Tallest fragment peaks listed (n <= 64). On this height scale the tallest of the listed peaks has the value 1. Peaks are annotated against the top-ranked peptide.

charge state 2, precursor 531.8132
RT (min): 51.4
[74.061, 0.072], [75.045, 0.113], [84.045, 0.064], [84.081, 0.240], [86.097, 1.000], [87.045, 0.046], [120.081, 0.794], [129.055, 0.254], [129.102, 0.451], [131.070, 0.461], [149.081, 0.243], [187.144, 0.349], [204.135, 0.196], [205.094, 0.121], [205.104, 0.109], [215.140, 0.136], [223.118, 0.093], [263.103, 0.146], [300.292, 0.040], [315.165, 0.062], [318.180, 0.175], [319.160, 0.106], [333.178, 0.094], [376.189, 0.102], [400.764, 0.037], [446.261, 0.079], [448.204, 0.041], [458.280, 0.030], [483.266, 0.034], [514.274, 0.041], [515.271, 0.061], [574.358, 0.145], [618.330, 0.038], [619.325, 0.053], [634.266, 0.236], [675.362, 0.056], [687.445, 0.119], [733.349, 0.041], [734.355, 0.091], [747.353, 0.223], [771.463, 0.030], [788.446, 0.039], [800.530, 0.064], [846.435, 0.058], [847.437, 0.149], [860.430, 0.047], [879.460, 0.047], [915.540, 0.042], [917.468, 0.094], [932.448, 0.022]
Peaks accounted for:
- 84.045: Imm-E-H2O
- 84.081: Imm-K-NH3
- 86.097: Imm-L/I
- 120.081: Imm-F
- 129.102: y1-H2O
- 204.135: y2
- 263.103: b2
- 315.165: y3-H2O
- 333.178: y3
- 376.189: b3
- 400.764: y7^2+
- 446.261: y4
- 458.280: y8^2+
- 574.358: y5
- 687.445: y6
- 800.530: y7
- 915.540: y8
Candidates, best first:
* FDLIKIEGK | very high, 99%
PTMs: none | Chemical formula: C50H83N11O14 | Calculated mass: 1061.6121 Da | Intensity explained: 50% | Backbone bonds with an ion: 7 of 8 | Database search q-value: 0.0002 | Protein match: T-complex protein 1 subunit epsilon (PF3D7_0320300, O97282) | Species: Plasmodium falciparum

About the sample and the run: The sample comes from Plasmodium falciparum 3D7. Formaldehyde cross-linked ring-stage parasites, nuclear chromatin sonicated, anti-HA immunoprecipitation of dCas9-3HA, on-bead trypsin/LysC digestion, C18 StageTip desalting; nanoLC-MS/MS data-dependent label-free on Q Exactive HF-X. The sample: strain: 3D7. The enzyme used for digestion was trypsin. The instrument in this experiment was Q Exactive HF-X; ions were fragmented by HCD.